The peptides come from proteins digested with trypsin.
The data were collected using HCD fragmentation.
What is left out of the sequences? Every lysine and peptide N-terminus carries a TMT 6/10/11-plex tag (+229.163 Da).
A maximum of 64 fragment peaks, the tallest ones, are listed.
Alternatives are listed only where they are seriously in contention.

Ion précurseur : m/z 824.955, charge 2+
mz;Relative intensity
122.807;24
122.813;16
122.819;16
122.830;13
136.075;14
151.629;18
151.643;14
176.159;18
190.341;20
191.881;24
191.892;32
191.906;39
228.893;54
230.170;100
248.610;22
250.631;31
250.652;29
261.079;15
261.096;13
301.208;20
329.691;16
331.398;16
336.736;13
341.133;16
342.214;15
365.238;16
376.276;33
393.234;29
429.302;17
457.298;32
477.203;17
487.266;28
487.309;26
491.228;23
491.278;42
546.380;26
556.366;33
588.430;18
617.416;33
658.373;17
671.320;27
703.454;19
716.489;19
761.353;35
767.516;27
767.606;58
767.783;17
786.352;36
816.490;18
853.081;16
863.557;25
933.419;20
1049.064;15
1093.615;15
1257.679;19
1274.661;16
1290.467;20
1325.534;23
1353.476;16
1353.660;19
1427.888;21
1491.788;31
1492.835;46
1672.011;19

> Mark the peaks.
  376.276 y1+ +K
  546.380 y3+ +GL
  617.416 y4+ +A
  716.489 y5+ +V
  863.557 y6+ +F
  1093.615 y8+ +DD
  393.234 b1+ +Y
  671.320 b3+ +YD
  786.352 b4+ +D
  933.419 b5+ +F
  365.238 a1+
  136.075 imm(Y)
  230.170 cleaved tag

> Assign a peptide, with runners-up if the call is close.
YYDDFVAGLK
Chance of being right: 0.99
Competing matches: -

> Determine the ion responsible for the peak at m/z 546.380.
Ion: y3+. m/z: 546.380. Corresponds to the last 3 residues (GLK), charge 1+.